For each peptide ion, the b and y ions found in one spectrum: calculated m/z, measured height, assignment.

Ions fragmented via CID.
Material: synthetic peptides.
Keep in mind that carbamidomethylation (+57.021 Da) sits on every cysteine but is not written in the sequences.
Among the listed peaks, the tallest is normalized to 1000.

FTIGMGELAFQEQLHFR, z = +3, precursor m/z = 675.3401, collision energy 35
230.127 [2] = y3^2+
249.123 [151] = b2
322.187 [22] = y2
350.698 [4] = y5^2+
362.207 [18] = b3
415.219 [6] = y6^2+
419.229 [58] = b4
459.246 [50] = y3
479.249 [20] = y7^2+
550.269 [72] = b5
552.783 [72] = y8^2+
572.330 [17] = y4
588.301 [87] = y9^2+
607.291 [56] = b6
644.844 [386] = y10^2+
700.389 [48] = y5
709.365 [108] = y11^2+
736.333 [22] = b7
737.875 [1000] = y12^2+
803.396 [473] = y13^2+
829.432 [25] = y6
849.417 [22] = b8
920.455 [21] = b9
925.451 [11] = b16^2+
938.972 [309] = y16^2+
957.490 [9] = y7
1067.523 [3] = b10
1104.558 [21] = y8
1175.596 [9] = y9
1195.582 [2] = b11
1288.680 [1] = y10
1452.683 [2] = b13

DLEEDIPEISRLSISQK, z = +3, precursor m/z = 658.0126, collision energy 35
229.118 [73] = b2
238.147 [1] = y4^2+
275.171 [2] = y2
338.205 [3] = y6^2+
358.161 [56] = b3
362.203 [4] = y3
416.256 [3] = y7^2+
459.772 [23] = y8^2+
475.287 [6] = y4
487.203 [48] = b4
562.320 [10] = y5
580.835 [25] = y10^2+
602.230 [96] = b5
629.362 [535] = y11^2+
649.317 [254] = b11^2+
675.404 [13] = y6
685.904 [133] = y12^2+
705.859 [13] = b12^2+
715.314 [73] = b6
743.417 [370] = y13^2+
749.375 [5] = b13^2+
805.917 [11] = b14^2+
807.938 [596] = y14^2+
812.367 [18] = b7
831.505 [18] = y7
849.433 [10] = b15^2+
872.460 [1000] = y15^2+
913.463 [25] = b16^2+
918.537 [3] = y8
941.410 [7] = b8
1031.621 [3] = y9
1054.494 [10] = b9
1141.526 [2] = b10
1160.663 [1] = y10
1257.716 [1] = y11

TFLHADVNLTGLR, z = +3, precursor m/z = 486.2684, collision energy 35
173.116 [2] = y3^2+
175.119 [29] = y1
223.640 [41] = y4^2+
249.123 [92] = b2
250.137 [8] = b4^2+
280.182 [65] = y5^2+
285.655 [8] = b5^2+
288.203 [33] = y2
337.203 [68] = y6^2+
343.169 [26] = b6^2+
345.224 [756] = y3
362.207 [13] = b3
386.737 [57] = y7^2+
392.703 [100] = b7^2+
444.251 [13] = y8^2+
446.272 [1000] = y4
449.725 [171] = b8^2+
479.769 [212] = y9^2+
499.266 [31] = b4
506.267 [451] = b9^2+
548.299 [338] = y10^2+
556.790 [244] = b10^2+
559.356 [219] = y5
570.303 [19] = b5
585.301 [20] = b11^2+
604.841 [263] = y11^2+
641.843 [22] = b12^2+
673.399 [82] = y6
678.375 [44] = y12^2+
685.330 [65] = b6
772.468 [12] = y7
784.399 [124] = b7
887.495 [2] = y8
898.442 [204] = b8
958.532 [4] = y9
1011.526 [54] = b9
1169.595 [1] = b11

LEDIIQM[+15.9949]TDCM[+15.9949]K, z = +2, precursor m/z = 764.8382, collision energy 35
243.134 [70] = b2
294.148 [36] = y2
358.161 [385] = b3
409.148 [3] = y6^2+
454.179 [200] = y3
471.245 [376] = b4
473.177 [33] = y7^2+
529.719 [67] = y8^2+
569.206 [267] = y4
584.329 [310] = b5
586.261 [42] = y9^2+
643.775 [225] = y10^2+
670.253 [412] = y5
708.296 [47] = y11^2+
712.388 [188] = b6
817.289 [600] = y6
859.423 [159] = b7
945.347 [1000] = y7
960.471 [112] = b8
1058.432 [749] = y8
1075.498 [183] = b9
1171.516 [113] = y9
1235.528 [45] = b10
1286.542 [214] = y10
1382.564 [65] = b11
1415.585 [4] = y11

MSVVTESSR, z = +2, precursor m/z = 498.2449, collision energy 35
175.119 [15] = y1
219.080 [140] = b2
262.151 [44] = y2
290.140 [12] = y5^2+
318.148 [240] = b3
339.674 [5] = y6^2+
349.183 [140] = y3
389.209 [340] = y7^2+
417.217 [327] = b4
432.725 [12] = y8^2+
478.226 [260] = y4
518.264 [56] = b5
579.273 [1000] = y5
647.307 [45] = b6
678.342 [771] = y6
734.339 [38] = b7
777.410 [439] = y7
821.371 [8] = b8
864.442 [232] = y8

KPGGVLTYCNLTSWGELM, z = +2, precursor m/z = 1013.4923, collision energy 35
283.176 [6] = b3
340.198 [8] = b4
392.185 [19] = y3
439.266 [80] = b5
449.206 [83] = y4
552.350 [193] = b6
602.313 [19] = b11^2+
635.286 [295] = y5
653.398 [226] = b7
696.353 [42] = b13^2+
722.318 [256] = y6
789.393 [95] = b14^2+
816.461 [354] = b8
817.903 [170] = b15^2+
823.365 [264] = y7
882.425 [946] = b16^2+
936.450 [62] = y8
938.967 [1000] = b17^2+
976.492 [236] = b9
1050.492 [52] = y9
1090.535 [143] = b10
1203.619 [701] = b11
1210.523 [127] = y10
1304.667 [850] = b12
1373.586 [196] = y11
1391.699 [704] = b13
1474.634 [100] = y12
1577.778 [614] = b14
1587.718 [48] = y13
1634.800 [108] = b15
1686.787 [3] = y14
1743.808 [7] = y15
1763.842 [106] = b16
1800.829 [62] = y16
1876.926 [2] = b17
1897.882 [8] = y17

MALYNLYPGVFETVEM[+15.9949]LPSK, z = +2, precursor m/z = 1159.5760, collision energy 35
331.198 [17] = y3
444.282 [21] = y4
479.232 [12] = b4
591.317 [13] = y5
593.275 [21] = b5
648.331 [2] = y11^2+
706.359 [86] = b6
720.360 [29] = y6
725.368 [8] = y13^2+
819.428 [13] = y7
863.442 [8] = y15^2+
869.423 [170] = b7
920.464 [32] = y16^2+
920.476 [32] = y8
966.475 [9] = b8
1023.497 [5] = b9
1049.518 [38] = y9
1094.056 [1] = y19^2+
1122.565 [47] = b10
1196.587 [127] = y10
1269.634 [8] = b11
1295.655 [14] = y11
1352.677 [36] = y12
1398.676 [8] = b12
1449.729 [1000] = y13
1499.724 [3] = b13
1598.792 [48] = b14
1612.793 [189] = y14
1725.877 [27] = y15
1727.835 [20] = b15
1839.920 [21] = y16
1874.870 [8] = b16
1987.954 [30] = b17

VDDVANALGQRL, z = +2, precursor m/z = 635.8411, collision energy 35
215.103 [26] = b2
288.203 [186] = y2
330.130 [189] = b3
386.227 [2] = y7^2+
416.262 [123] = y3
421.746 [4] = y8^2+
429.198 [125] = b4
471.280 [26] = y9^2+
473.283 [1000] = y4
500.235 [183] = b5
528.793 [59] = y10^2+
570.294 [960] = b11^2+
586.307 [558] = y11^2+
586.367 [558] = y5
614.278 [108] = b6
657.404 [235] = y6
685.315 [170] = b7
771.447 [460] = y7
798.399 [385] = b8
842.484 [539] = y8
855.421 [62] = b9
941.553 [87] = y9
983.479 [152] = b10
1056.580 [71] = y10
1139.580 [6] = b11
1171.607 [16] = y11